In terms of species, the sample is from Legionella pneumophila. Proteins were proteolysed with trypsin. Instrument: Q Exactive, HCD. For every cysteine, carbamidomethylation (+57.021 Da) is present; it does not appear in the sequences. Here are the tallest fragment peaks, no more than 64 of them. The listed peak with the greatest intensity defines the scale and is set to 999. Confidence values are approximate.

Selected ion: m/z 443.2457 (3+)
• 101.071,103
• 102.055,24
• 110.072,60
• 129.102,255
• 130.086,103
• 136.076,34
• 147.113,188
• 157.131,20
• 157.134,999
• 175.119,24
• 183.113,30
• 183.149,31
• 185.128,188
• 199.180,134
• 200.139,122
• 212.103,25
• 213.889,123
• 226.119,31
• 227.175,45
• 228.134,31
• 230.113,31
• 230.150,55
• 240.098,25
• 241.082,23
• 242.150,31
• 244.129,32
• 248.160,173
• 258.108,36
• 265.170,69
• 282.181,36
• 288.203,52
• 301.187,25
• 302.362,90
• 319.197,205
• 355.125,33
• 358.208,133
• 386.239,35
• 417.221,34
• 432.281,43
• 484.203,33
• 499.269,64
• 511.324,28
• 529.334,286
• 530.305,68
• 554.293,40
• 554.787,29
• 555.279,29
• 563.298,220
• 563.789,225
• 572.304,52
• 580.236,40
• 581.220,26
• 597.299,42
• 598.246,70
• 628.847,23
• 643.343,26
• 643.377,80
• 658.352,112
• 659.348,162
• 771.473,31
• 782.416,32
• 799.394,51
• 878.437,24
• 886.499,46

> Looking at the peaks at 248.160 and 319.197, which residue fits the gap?
A gap of 71.037 fits alanine (A), residue mass 71.037.

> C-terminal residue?
Lysine [K].

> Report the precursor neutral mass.
That works out to 1326.715 Da: (m/z − 1.00728) × 3.

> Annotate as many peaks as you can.
147.113 is y1 +K; 248.160 is y2 +T; 319.197 is y3 +A; 432.281 is y4 +L; 529.334 is y5 +P; 265.170 is y5(2+); 643.377 is y6 +N; 771.473 is y7 +K; 386.239 is y7(2+); 886.499 is y8 +D; 572.304 is y10(2+) +QE; 628.847 is y11(2+) +I; 185.128 is b2 +AI; 799.394 is b7; 129.102 is y1-18; 130.086 is y1-17; 230.150 is y2-18; 301.187 is y3-18; 511.324 is y5-18; 499.269 is y9-18(2+); 563.298 is y10-18(2+); 563.789 is y10-17(2+); 878.437 is b8-18; 157.134 is a2; 212.103 is int NP; 230.113 is int QE-28; 240.098 is int QE-18; 242.150 is int IQ; 244.129 is int DK; 258.108 is int QE; 282.181 is int PLA; 101.071 is imm(Q); 102.055 is imm(E)

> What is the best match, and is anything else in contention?
1. AIQEDKNPLATK - near certain

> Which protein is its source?
Thiol:disulfide interchange protein DsbA (dsbA, P50024), residues 113 to 124; the same sequence is also encoded elsewhere (other genes: 5).

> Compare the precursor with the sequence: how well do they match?
Referenced to the computed m/z of 443.2454, the error is +0.7 ppm.

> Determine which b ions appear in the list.
b2 and b7.

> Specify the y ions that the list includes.
y1, y2, y3, y4, y5, y6, y7, y8, y10 and y11.